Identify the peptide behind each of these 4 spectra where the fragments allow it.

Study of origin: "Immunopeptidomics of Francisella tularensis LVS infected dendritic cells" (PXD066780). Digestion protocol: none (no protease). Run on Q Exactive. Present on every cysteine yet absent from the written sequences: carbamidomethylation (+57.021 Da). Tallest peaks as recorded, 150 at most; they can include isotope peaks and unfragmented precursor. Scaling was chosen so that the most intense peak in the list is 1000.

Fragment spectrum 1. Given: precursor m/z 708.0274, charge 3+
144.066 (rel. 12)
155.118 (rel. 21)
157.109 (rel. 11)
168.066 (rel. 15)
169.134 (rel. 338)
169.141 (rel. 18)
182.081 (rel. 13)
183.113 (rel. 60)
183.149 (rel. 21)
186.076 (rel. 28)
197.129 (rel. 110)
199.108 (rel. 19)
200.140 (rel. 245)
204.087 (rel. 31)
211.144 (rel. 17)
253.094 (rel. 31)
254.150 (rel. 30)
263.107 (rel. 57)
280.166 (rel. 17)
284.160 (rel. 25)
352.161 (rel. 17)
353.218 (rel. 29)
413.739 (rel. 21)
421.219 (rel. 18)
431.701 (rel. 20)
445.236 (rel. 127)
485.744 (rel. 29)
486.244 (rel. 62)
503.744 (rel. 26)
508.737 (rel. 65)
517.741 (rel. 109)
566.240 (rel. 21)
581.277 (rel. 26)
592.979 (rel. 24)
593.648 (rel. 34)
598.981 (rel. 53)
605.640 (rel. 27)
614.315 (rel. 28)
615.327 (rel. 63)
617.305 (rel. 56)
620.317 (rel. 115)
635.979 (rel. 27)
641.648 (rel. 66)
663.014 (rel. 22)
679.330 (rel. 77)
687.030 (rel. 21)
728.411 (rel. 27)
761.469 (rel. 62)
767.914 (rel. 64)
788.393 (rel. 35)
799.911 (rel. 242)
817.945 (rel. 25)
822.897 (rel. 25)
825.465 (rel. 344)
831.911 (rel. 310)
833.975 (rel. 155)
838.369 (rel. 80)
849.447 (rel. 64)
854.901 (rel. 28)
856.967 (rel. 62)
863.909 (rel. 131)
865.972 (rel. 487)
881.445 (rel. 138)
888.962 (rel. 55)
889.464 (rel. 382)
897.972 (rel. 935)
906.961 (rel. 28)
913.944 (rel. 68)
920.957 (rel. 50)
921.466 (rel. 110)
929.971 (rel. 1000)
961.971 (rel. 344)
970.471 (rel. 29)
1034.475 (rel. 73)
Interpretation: unassigned
Precursor neutral mass: 2121.060 Da

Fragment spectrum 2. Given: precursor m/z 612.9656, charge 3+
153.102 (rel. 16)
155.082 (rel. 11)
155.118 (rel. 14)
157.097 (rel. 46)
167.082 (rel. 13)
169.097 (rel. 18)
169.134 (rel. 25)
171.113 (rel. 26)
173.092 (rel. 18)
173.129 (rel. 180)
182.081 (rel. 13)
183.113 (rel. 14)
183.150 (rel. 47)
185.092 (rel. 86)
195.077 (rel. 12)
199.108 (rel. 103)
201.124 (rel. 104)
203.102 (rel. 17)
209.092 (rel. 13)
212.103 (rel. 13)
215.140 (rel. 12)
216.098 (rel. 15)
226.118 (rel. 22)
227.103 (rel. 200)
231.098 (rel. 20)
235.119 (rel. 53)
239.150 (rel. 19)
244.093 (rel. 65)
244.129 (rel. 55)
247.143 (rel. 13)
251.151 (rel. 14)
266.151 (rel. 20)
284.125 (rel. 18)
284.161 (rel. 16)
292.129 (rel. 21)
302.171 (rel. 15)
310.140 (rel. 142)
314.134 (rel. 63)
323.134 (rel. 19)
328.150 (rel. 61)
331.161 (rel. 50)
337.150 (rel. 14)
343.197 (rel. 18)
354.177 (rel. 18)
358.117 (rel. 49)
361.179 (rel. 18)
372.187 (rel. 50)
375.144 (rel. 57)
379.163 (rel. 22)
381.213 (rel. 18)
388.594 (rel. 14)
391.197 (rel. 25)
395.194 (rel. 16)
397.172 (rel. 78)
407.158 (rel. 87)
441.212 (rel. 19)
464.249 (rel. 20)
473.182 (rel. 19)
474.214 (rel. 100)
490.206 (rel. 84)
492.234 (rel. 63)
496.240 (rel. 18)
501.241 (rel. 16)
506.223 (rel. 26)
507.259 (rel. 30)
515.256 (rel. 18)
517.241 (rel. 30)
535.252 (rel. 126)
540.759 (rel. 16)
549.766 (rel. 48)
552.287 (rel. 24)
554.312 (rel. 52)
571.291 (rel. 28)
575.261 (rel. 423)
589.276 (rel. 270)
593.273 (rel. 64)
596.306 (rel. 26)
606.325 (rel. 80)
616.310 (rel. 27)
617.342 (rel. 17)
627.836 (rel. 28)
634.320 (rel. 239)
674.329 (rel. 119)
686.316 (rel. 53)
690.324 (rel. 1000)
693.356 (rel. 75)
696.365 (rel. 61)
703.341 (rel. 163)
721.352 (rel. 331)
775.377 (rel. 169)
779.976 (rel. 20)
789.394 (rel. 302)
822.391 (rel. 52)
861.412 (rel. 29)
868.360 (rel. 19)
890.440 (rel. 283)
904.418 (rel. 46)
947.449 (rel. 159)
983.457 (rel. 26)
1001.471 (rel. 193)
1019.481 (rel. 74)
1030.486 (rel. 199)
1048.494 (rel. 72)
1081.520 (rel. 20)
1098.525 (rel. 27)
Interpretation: none found
Precursor neutral mass: 1835.875 Da

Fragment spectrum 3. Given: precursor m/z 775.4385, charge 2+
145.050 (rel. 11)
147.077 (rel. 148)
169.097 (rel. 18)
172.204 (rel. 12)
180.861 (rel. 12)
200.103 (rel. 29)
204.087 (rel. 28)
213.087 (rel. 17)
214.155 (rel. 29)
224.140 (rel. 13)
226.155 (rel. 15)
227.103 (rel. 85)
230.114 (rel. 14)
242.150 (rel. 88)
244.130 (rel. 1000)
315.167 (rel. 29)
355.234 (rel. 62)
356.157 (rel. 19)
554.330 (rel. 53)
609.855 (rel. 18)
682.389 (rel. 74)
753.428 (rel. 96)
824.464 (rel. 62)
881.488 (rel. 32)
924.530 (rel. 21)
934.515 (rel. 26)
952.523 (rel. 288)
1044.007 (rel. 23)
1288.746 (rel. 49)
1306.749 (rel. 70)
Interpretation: QLIPKGSIAQAAGAPQ (prob. 90%)
Intensity explained: 69% | Backbone bonds with an ion: 6 of 15 | Precursor neutral mass: 1548.862 Da
Explained peaks: 147.077: y1 | 244.130: y2 | 315.167: y3 | 242.150: b2 | 355.234: b3 | 554.330: b11^2 | 1306.749: b14 | 227.103: y2-17 | 224.140: b2-18 | 1288.746: b14-18 | 214.155: a2 | 169.097: int(AP) | 200.103: int(AQ) | 226.155: int(PK)

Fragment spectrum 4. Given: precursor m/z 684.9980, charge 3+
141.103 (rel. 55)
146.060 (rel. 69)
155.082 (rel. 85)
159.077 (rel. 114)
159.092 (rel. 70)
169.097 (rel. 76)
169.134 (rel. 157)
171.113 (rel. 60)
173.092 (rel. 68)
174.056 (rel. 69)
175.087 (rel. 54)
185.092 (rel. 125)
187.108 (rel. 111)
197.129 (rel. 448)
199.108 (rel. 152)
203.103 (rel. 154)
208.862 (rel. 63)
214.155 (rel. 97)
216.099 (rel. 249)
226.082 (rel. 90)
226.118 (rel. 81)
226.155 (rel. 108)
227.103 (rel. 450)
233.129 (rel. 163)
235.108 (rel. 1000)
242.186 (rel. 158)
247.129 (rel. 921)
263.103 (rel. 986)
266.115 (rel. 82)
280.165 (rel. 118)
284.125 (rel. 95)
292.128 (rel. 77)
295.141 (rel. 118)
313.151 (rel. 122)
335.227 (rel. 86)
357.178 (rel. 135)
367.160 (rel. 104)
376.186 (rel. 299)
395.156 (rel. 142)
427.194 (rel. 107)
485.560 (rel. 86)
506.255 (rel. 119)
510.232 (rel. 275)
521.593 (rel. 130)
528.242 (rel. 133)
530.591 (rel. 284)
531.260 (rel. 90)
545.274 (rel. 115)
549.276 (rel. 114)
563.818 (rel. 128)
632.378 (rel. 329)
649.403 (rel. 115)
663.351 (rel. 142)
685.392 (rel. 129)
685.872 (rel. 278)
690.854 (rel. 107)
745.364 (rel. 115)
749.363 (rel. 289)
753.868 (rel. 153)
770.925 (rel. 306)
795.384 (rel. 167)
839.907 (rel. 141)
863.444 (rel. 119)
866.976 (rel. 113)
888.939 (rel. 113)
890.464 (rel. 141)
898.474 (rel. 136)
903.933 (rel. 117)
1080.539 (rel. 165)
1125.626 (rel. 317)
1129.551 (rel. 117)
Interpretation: unassigned
Precursor neutral mass: 2051.972 Da